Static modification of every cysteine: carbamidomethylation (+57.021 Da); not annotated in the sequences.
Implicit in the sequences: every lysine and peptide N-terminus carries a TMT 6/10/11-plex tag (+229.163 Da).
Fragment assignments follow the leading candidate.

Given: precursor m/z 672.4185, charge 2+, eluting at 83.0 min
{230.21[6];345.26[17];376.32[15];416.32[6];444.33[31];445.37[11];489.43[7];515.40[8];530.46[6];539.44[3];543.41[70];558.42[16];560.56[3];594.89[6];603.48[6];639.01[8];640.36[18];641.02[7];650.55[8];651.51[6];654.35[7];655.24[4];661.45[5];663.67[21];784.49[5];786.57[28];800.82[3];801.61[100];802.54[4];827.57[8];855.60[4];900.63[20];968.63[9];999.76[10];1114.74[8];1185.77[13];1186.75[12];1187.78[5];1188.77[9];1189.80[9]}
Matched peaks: 376.32 is y1 | 489.43 is y2 | 603.48 is y3 | 801.61 is y5 | 900.63 is y6 | 999.76 is y7 | 345.26 is b1 | 444.33 is b2 | 543.41 is b3 | 640.36 is b4 | 855.60 is b6 | 968.63 is b7 | 784.49 is y5-17 | 416.32 is a2 | 515.40 is a3 | 827.57 is a6 | 663.67 is precursor-18^2+ | 445.37 is b2 isotope | 802.54 is y5 isotope
Shortlist:
#1 DVVPTNLK	near certain
Chemical formula: C55[13C]8H108N12[15N]2O17; Monoisotopic mass: 1342.8226 Da; Precursor error: -0.1 ppm; Matched intensity: 68%; Backbone bonds with an ion: 7 of 7; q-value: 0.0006; Protein match: Origin recognition complex subunit 1 (ORC1, Q13415); Residues whose order the peaks leave open: none

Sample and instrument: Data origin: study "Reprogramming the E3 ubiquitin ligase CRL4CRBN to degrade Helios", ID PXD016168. The sample was taken from Homo sapiens. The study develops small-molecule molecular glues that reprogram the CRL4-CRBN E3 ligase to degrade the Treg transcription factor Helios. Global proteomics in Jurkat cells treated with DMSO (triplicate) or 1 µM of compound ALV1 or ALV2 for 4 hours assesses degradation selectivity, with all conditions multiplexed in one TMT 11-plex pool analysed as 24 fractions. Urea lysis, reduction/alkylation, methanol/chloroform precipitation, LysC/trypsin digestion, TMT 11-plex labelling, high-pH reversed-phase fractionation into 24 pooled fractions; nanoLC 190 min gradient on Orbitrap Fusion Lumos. Sample conditions: run type: fraction series; strain: Jurkat; material: cells; health: T-cell acute lymphoblastic leukemia cell line; time: 4 hours; tmt channels: vehicle (DMSO) x3, ALV1 1 µM, ALV2 1 µM; fraction: 13. The proteins were cleaved with trypsin. Peptides were fragmented with CID and the spectra were recorded on Orbitrap Fusion Lumos. Fragments were measured at unit resolution, so match them within 0.5 m/z.